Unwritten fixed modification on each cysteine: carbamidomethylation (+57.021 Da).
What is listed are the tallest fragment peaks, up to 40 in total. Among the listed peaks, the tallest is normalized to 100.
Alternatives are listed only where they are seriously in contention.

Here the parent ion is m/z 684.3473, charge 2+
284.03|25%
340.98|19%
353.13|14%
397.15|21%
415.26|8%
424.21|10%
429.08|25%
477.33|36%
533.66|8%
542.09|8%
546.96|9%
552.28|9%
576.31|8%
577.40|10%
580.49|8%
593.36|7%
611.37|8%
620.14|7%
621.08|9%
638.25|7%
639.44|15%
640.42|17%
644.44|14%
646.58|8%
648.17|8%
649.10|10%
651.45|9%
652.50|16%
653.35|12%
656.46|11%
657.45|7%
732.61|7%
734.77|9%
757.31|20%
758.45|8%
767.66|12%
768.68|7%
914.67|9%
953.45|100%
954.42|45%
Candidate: DVSLPVSQFM[Oxidation]TK (prob. 99%)
Modified residues: oxidation on M10
Theoretical neutral mass: 1366.6803 Da
Precursor error: -0.2 ppm
Bonds covered: 5 of 11
Organism: Trypanosoma cruzi
Observed mass: 1366.680 Da
Order not fixed by the main ion series: D1-V2, P5-V6, S7-Q8, F9-K12
Fragment assignments:
542.09,y4
757.31,y6
953.45,y8
477.33,y8^2
533.66,y9^2
577.40,y10^2
415.26,b4
611.37,b6
284.03,b3-H2O
397.15,b4-H2O
593.36,b6-H2O
758.45,y6 isotope
954.42,y8 isotope

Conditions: The biological material was derived from Trypanosoma cruzi Dm28c. Experimental condition: strain: Dm28c; treatment: pull-down bait TcSub2. Proteins were digested with trypsin. These spectra were measured on LTQ Orbitrap XL ETD. Fragment masses are of low resolution, good to about 0.5 m/z.